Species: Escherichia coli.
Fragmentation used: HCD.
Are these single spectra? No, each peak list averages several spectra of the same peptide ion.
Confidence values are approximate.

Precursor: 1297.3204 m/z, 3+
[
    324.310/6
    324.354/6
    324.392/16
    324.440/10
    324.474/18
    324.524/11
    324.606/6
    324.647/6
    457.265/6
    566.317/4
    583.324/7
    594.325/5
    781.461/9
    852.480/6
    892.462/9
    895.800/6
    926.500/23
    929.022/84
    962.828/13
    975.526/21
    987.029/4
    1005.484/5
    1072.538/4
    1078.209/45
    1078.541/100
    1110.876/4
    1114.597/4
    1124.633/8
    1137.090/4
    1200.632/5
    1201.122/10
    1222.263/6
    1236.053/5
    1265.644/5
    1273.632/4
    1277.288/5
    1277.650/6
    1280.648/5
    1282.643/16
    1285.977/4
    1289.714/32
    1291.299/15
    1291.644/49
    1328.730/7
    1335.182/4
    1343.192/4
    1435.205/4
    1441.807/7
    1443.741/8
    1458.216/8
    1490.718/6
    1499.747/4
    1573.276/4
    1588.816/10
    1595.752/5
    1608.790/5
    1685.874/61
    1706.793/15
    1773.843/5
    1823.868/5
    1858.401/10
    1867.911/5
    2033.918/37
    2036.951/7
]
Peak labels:
m/z 975.53: y9
m/z 566.32: y10++
m/z 929.02: y17++
m/z 1200.63: y21++
m/z 1343.19: y23++
m/z 1005.48: b10
m/z 1490.72: b14
m/z 2033.92: b18
m/z 1458.22: b26++
m/z 1858.40: b34++
m/z 1114.60: y10-NH3
m/z 1328.73: y12-NH3
m/z 1441.81: y13-NH3
m/z 1823.87: y33-NH3++
m/z 1291.30: precursor-H2O+++
m/z 1291.64: precursor-NH3+++
m/z 1201.12: y21++ iso1
Ranked matches:
1. LITTGGDAFEAEREQWNDANNVLTLRPGVVVGYER - 0.60